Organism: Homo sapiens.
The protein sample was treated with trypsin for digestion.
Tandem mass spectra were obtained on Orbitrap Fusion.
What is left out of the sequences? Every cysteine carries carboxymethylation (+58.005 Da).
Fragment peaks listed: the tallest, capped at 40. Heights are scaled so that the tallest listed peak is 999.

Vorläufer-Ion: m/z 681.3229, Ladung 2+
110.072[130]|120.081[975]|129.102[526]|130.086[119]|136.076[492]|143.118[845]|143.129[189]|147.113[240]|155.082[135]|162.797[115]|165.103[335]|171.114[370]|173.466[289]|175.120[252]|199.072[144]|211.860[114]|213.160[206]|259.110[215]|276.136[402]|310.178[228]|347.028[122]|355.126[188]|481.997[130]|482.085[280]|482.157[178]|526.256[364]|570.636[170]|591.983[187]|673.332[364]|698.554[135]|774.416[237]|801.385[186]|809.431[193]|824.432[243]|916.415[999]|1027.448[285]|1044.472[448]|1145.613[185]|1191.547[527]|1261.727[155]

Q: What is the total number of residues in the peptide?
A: 11 residues.

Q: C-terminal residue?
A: Lysine (K)

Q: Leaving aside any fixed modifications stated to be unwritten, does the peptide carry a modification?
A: No, none to report.

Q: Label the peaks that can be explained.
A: 147.113 [y1 +K] | 310.178 [y2 +Y] | 526.256 [y4 +SE] | 673.332 [y5 +F] | 801.385 [y6 +Q] | 916.415 [y7 +D] | 1044.472 [y8 +Q] | 1191.547 [y9 +F] | 171.114 [b2 +AV] | 129.102 [y1-H2O] | 130.086 [y1-NH3] | 1027.448 [y8-NH3] | 143.118 [a2] | 276.136 [int FQ] | 120.081 [immonium F] | 136.076 [immonium Y]

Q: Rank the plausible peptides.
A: AVFQDQFSEYK
Match confidence: 0.99

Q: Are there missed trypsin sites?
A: Count: 0.

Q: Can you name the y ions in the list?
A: y1, y2, y4, y5, y6, y7, y8 and y9.